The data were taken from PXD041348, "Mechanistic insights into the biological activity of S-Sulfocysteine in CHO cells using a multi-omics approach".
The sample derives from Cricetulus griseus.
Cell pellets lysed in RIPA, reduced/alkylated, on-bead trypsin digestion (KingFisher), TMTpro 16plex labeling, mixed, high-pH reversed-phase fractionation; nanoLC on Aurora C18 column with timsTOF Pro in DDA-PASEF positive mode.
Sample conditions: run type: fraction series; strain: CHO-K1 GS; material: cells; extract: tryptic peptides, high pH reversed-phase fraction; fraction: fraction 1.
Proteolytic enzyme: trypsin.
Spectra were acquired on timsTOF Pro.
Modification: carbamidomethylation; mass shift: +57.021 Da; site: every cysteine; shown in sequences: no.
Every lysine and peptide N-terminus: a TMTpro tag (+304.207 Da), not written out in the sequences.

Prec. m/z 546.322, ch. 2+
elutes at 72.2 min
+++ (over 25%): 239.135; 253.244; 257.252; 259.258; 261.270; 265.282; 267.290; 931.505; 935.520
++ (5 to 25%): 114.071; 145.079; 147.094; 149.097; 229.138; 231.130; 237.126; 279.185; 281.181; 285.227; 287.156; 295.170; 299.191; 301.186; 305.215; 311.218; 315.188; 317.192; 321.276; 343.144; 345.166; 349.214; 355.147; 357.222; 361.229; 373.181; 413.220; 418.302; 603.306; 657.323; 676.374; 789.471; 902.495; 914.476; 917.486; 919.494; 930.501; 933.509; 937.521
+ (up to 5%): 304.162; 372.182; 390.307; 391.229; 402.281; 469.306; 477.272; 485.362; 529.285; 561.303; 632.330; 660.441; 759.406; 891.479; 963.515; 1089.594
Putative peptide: LAGIEER
How sure: probable, 90%
Molecular formula: C41[13C]7H83N11[15N]2O15
Monoisotopic mass: 1090.6307 Da
Explained intensity: 4%
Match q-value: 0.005
Precursor neutral mass: 1090.629 Da
Stretches of unproven order: G3-E5, E6-R7
Labelled peaks:
mz,ion
304.162,y2
305.215,intact tag
390.307,a1
418.302,b1
603.306,y5
657.323,y6-NH3